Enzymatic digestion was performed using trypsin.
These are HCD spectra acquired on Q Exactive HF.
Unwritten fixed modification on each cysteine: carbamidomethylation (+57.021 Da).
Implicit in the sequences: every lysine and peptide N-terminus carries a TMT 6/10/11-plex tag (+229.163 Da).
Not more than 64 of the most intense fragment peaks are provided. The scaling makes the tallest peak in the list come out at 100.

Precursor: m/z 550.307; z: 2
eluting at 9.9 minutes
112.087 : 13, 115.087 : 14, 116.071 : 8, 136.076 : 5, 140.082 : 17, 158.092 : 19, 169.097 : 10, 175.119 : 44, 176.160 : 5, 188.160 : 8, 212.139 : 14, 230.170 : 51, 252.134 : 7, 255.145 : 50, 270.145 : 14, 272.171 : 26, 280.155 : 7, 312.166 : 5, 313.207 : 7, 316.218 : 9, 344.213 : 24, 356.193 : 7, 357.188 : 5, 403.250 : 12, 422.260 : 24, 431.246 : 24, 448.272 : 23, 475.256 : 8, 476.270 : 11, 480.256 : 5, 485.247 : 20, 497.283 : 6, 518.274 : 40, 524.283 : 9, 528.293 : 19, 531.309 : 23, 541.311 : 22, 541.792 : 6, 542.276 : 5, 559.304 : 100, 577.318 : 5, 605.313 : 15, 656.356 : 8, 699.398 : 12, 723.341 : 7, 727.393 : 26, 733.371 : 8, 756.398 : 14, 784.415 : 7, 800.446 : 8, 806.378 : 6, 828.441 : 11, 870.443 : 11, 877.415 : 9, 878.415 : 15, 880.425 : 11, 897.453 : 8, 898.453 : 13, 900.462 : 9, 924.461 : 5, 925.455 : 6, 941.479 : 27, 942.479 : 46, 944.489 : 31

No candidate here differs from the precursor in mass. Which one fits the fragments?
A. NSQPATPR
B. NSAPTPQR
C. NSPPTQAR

Answer: A

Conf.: confident
Labelled peaks: b3 (559.304), tag ion (230.170), y2-17 (255.145), y1 (175.119), y2 (272.171), b5 (727.393), b1 (344.213), b2 (431.246), a3 (531.309), y5 (541.311), y1-17 (158.092), y7 (756.398), internal PAT (270.145), imm. R-17 (112.087), a5 (699.398), a2 (403.250), b6 (828.441), internal PA (169.097), a1 (316.218), y5-17 (524.283), a6 (800.446), b4 (656.356), y3-17 (356.193), internal PAT-18 (252.134), prec-17(2+) (541.792), b3-17 (542.276)